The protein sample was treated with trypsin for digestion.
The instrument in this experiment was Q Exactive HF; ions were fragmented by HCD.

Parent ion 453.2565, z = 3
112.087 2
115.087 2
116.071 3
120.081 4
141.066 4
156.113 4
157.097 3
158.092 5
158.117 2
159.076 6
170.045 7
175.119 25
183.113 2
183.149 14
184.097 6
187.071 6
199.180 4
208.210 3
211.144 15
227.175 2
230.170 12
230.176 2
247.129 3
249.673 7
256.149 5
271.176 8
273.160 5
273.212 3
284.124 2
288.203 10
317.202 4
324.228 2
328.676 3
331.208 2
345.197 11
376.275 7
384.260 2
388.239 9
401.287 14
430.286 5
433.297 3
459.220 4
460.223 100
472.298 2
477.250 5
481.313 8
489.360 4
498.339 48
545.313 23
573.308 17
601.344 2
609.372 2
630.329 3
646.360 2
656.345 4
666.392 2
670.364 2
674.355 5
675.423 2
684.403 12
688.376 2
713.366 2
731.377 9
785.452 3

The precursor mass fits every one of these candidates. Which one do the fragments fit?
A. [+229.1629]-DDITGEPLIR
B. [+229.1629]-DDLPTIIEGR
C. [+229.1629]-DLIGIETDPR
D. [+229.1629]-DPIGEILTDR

(A)

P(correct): 99%
Labelled peaks:
imm R-NH3 112.087
int(TG-H2O) 141.066
y1-NH3+ 158.092
int(TG) 159.076
y1+ 175.119
int(PL-CO) 183.149
int(GE) 187.071
int(LI-CO) 199.180
int(PL) 211.144
int(LI) 227.175
whole tag 230.170
y4++ 249.673
y2-NH3+ 271.176
int(GEP) 284.124
y2+ 288.203
a1+ 317.202
int(PLI) 324.228
b1+ 345.197
y3-NH3+ 384.260
y3+ 401.287
b2+ 460.223
y4-NH3+ 481.313
y4+ 498.339
a3+ 545.313
b3+ 573.308
y5-H2O+ 609.372
a4+ 646.360
b4-H2O+ 656.345
y6-H2O+ 666.392
b4+ 674.355
y6+ 684.403
b5-H2O+ 713.366
b5+ 731.377
y7+ 785.452